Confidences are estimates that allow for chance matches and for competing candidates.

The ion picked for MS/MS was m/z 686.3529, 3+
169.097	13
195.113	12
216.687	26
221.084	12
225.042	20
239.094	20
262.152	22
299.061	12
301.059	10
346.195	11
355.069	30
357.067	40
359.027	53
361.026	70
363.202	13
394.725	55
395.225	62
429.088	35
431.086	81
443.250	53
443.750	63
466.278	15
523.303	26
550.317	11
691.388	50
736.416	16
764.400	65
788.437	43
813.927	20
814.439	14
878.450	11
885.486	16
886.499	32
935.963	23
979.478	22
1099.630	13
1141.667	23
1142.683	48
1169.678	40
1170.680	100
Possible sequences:
1. VSDEVGFGLEHVSREQIR (confidence 0.90)
Molecular formula: C88H141N27O30; Calculated mass: 2056.0338 Da; Error: +1.5 ppm; Intensity explained: 19%; Protein match: Phosphofurin acidic cluster sorting protein 1 (Pacs1, Q8K212); Protein positions: 341-358
Marked peaks:
ion	m/z
y13^2	764.400
y6^2	394.725
y6	788.437
y16^2	935.963
y17^2	979.478
y14^2	813.927
b2-18	169.097
y15^2	878.450

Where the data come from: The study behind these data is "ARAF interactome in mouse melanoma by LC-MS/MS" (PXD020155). Taxon: Mus musculus. Digestion protease: trypsin. Instrument: Q Exactive HF-X, HCD.